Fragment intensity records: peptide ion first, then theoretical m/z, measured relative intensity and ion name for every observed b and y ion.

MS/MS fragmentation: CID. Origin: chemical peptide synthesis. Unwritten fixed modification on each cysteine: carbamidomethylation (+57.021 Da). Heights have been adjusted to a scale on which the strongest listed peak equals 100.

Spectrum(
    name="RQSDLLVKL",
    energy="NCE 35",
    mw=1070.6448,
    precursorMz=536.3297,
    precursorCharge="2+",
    data={812.4625: (100, "b7"), 713.3940: (29, "b6"), 260.1969: (17, "y2"), 487.2259: (14, "b4"), 585.4334: (9, "y5"), 600.3100: (6, "b5"), 359.2653: (5, "y3"), 940.5574: (2, "b8"), 406.7349: (1, "b7++"), 472.3493: (1, "y4")}
)

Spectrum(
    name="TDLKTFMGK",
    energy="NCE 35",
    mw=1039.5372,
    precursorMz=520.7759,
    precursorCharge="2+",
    data={412.7386: (100, "y7++"), 583.2908: (41, "y5"), 711.3858: (23, "y6"), 824.4698: (21, "y7"), 470.2520: (11, "y8++"), 217.0819: (7, "b2"), 482.2432: (7, "y4"), 837.4175: (7, "b7"), 335.1747: (5, "y3"), 894.4390: (5, "b8"), 204.1343: (4, "y2"), 330.1660: (4, "b3"), 559.3086: (3, "b5"), 706.3770: (3, "b6"), 356.1965: (2, "y6++"), 458.2609: (2, "b4"), 447.7231: (1, "b8++")}
)

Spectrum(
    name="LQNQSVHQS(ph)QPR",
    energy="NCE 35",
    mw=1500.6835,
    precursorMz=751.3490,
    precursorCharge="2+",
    data={630.7777: (100, "y10++"), 807.4108: (96, "b7"), 832.3461: (96, "y6"), 272.1717: (91, "y2"), 400.2303: (68, "y3"), 935.4694: (59, "b8"), 1018.4466: (46, "y8"), 567.2286: (43, "y4"), 695.2872: (41, "y5"), 670.3519: (40, "b6"), 1230.5262: (34, "b10"), 931.4146: (29, "y7"), 573.7562: (24, "y9++"), 242.1499: (18, "b2"), 1260.5481: (17, "y10"), 571.2834: (16, "b5"), 484.2514: (15, "b4"), 615.7668: (12, "b10++"), 356.1928: (9, "b3"), 1146.5051: (5, "y9"), 468.2383: (4, "b8++"), 1102.4678: (4, "b9"), 1327.5791: (3, "b11"), 551.7375: (1, "b9++")}
)

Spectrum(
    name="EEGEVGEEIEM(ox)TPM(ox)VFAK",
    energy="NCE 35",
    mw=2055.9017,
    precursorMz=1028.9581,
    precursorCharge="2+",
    data={1085.5006: (100, "y9"), 708.3749: (99, "y6"), 1513.6913: (84, "y13"), 809.4226: (58, "y7"), 1198.5846: (57, "y10"), 956.4580: (48, "y8"), 1327.6272: (46, "y11"), 1349.5413: (40, "b12"), 972.4156: (37, "b9"), 806.8835: (30, "y14++"), 899.9155: (28, "y16++"), 1692.6979: (24, "b15"), 1248.4937: (22, "b11"), 365.2183: (21, "y3"), 859.3316: (17, "b8"), 1612.7598: (16, "y14"), 1456.6698: (14, "y12"), 1101.4583: (13, "b10"), 730.2890: (11, "b7"), 1839.7664: (11, "b16"), 544.2249: (9, "b5"), 1910.8035: (8, "b17"), 464.2867: (6, "y4"), 757.3493: (6, "y13++"), 445.1565: (5, "b4"), 601.2464: (5, "b6"), 611.3221: (4, "y5"), 871.4048: (4, "y15++"), 1593.6295: (4, "b14"), 964.4368: (3, "y17++"), 316.1139: (2, "b3"), 664.3173: (1, "y11++"), 1798.8237: (1, "y16")}
)

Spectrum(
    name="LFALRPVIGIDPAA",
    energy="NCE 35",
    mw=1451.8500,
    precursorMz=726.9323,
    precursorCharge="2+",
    data={698.4348: (100, "b6"), 1195.7197: (54, "b11"), 1080.6929: (49, "b10"), 670.3903: (38, "y13++"), 910.5873: (32, "b8"), 682.4084: (28, "b13++"), 373.1718: (23, "y4"), 601.3820: (22, "b5"), 646.8899: (21, "b12++"), 258.1448: (18, "y3"), 656.3614: (18, "y7"), 852.4825: (18, "y9"), 797.5032: (14, "b7"), 543.2773: (12, "y6"), 598.3635: (12, "b11++"), 1008.5837: (10, "y10"), 596.8561: (7, "y12++"), 399.2552: (6, "b7++"), 967.6088: (5, "b9"), 1192.7048: (5, "y12"), 561.3375: (4, "y11++"), 1121.6677: (4, "y11"), 261.1598: (3, "b2"), 332.1969: (3, "b3"), 540.8500: (3, "b10++"), 445.2809: (2, "b4"), 484.3080: (2, "b9++"), 486.2558: (2, "y5"), 504.7955: (2, "y10++")}
)

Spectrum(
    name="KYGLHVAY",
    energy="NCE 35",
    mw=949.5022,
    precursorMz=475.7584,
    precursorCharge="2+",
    data={385.2214: (100, "b7++"), 349.7029: (35, "b6++"), 698.3984: (34, "b6"), 599.3300: (26, "b5"), 182.0812: (24, "y1"), 253.1183: (24, "y2"), 822.4145: (23, "y7"), 769.4355: (18, "b7"), 300.1686: (11, "b5++"), 659.3511: (10, "y6"), 462.2711: (7, "b4"), 489.2456: (7, "y4"), 292.1656: (5, "b2"), 352.1867: (3, "y3"), 411.7109: (2, "y7++")}
)

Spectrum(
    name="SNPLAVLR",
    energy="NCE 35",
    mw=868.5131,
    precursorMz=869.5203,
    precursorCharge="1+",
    data={668.4454: (100, "y6"), 582.3246: (87, "b6"), 483.2562: (80, "b5"), 412.2191: (43, "b4"), 695.4086: (25, "b7"), 387.2714: (20, "y3"), 458.3085: (17, "y4"), 299.1350: (14, "b3"), 288.2030: (12, "y2"), 571.3926: (4, "y5"), 782.4883: (3, "y7")}
)

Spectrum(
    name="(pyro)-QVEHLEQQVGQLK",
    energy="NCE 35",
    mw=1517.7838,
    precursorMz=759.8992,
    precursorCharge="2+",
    data={590.2933: (100, "b5"), 929.5051: (98, "y8"), 477.2092: (74, "b4"), 1042.5891: (60, "y9"), 719.3359: (54, "b6"), 975.4531: (45, "b8"), 1074.5215: (44, "b9"), 445.2769: (38, "y4"), 800.4625: (32, "y7"), 847.3945: (28, "b7"), 1259.6014: (27, "b11"), 544.3453: (23, "y5"), 672.4039: (17, "y6"), 1372.6855: (14, "b12"), 1131.5430: (12, "b10"), 686.8464: (10, "b12++"), 654.8489: (9, "y11++"), 260.1969: (8, "y2"), 488.2302: (6, "b8++"), 537.7643: (5, "b9++"), 388.2554: (4, "y3"), 1179.6481: (4, "y10"), 424.2009: (2, "b7++"), 566.2751: (2, "b10++")}
)

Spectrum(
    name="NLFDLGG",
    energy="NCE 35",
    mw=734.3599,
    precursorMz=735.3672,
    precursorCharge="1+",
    data={603.3137: (100, "b5"), 660.3351: (45, "b6"), 490.2296: (27, "b4"), 508.2402: (13, "y5"), 375.2027: (11, "b3"), 228.1343: (3, "b2"), 361.1718: (3, "y4"), 621.3243: (2, "y6")}
)

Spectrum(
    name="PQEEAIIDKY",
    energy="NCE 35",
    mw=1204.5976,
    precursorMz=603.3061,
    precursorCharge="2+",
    data={668.3250: (100, "b6"), 896.4360: (98, "b8"), 980.4935: (82, "y8"), 226.1186: (75, "b2"), 538.2871: (72, "y4"), 310.1761: (71, "y2"), 781.4091: (67, "b7"), 425.2031: (56, "y3"), 512.7691: (49, "b9++"), 355.1612: (39, "b3"), 555.2409: (39, "b5"), 484.2038: (34, "b4"), 1024.5310: (34, "b9"), 651.3712: (26, "y5"), 722.4083: (25, "y6"), 851.4509: (25, "y7"), 182.0812: (20, "y1"), 1108.5521: (11, "y9"), 426.2291: (8, "y7++"), 490.7504: (8, "y8++")}
)

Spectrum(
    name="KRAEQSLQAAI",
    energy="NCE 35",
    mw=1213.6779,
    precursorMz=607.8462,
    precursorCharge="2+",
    data={542.2989: (100, "b10++"), 506.7803: (66, "b9++"), 471.2618: (26, "b8++"), 813.4577: (21, "b7"), 941.5163: (16, "b8"), 485.2831: (10, "b4"), 613.3416: (8, "b5"), 1012.5534: (5, "b9"), 402.2347: (4, "y4"), 407.2325: (4, "b7++"), 285.2033: (3, "b2"), 700.3737: (3, "b6"), 1086.5902: (3, "y10"), 203.1390: (2, "y2"), 274.1761: (2, "y3"), 356.2405: (2, "b3"), 515.3188: (2, "y5"), 730.4094: (2, "y7"), 1083.5906: (2, "b10")}
)

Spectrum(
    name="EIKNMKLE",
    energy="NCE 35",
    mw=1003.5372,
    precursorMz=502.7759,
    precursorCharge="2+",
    data={438.2546: (100, "y7++"), 485.2718: (93, "b4"), 381.7126: (44, "y6++"), 261.1445: (40, "y2"), 634.3229: (39, "y5"), 429.2493: (31, "b7++"), 744.4073: (25, "b6"), 762.4178: (22, "y6"), 389.2395: (20, "y3"), 372.7073: (17, "b6++"), 243.1339: (13, "b2"), 520.2800: (13, "y4"), 371.2289: (12, "b3"), 616.3123: (9, "b5"), 148.0604: (7, "y1"), 857.4913: (6, "b7"), 308.6598: (5, "b5++"), 260.6436: (3, "y4++"), 875.5019: (1, "y7")}
)

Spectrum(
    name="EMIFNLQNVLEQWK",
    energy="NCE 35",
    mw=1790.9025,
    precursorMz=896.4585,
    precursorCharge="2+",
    data={1044.5472: (100, "y8"), 590.2933: (99, "y4"), 703.3774: (84, "y5"), 916.4887: (80, "y7"), 1271.6743: (58, "y10"), 1157.6313: (44, "y9"), 1418.7427: (43, "y11"), 1202.6238: (41, "b10"), 766.4170: (32, "y12++"), 1089.5398: (32, "b9"), 1331.6664: (29, "b11"), 461.2507: (26, "y3"), 1459.7250: (26, "b12"), 1645.8043: (26, "b13"), 802.4457: (25, "y6"), 333.1921: (20, "y2"), 748.3698: (20, "b6"), 876.4284: (20, "b7"), 709.8750: (18, "y11++"), 374.1744: (11, "b3"), 635.2858: (9, "b5"), 990.4713: (6, "b8"), 1531.8268: (6, "y12"), 521.2429: (5, "b4"), 636.3408: (5, "y10++"), 831.9373: (5, "y13++"), 579.3193: (3, "y9++"), 261.0904: (2, "b2"), 522.7773: (2, "y8++")}
)